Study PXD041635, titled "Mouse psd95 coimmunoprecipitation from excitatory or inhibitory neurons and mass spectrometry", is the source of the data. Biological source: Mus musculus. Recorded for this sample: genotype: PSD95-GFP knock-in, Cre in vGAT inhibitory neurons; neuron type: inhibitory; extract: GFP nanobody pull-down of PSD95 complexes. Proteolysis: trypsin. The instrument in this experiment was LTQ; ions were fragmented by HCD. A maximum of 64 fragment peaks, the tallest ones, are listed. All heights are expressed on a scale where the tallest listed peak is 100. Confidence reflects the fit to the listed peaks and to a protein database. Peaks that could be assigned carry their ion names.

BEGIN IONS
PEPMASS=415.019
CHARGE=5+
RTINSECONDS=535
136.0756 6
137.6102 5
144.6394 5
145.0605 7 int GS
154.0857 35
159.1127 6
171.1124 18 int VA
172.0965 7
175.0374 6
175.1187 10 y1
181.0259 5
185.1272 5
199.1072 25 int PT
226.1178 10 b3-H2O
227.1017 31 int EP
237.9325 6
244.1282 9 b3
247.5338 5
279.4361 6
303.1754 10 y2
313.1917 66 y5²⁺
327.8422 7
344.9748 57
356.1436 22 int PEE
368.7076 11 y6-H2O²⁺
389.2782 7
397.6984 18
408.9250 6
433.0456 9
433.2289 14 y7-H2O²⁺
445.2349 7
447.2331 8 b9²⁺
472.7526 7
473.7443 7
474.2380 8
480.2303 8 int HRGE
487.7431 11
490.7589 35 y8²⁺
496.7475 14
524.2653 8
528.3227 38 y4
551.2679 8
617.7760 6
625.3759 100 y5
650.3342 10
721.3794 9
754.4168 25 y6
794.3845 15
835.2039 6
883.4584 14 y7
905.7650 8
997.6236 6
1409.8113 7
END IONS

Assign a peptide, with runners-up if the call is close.
  VGSVAHRGEPTPEEPPKQR (99%)

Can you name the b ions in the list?
b3 and b9.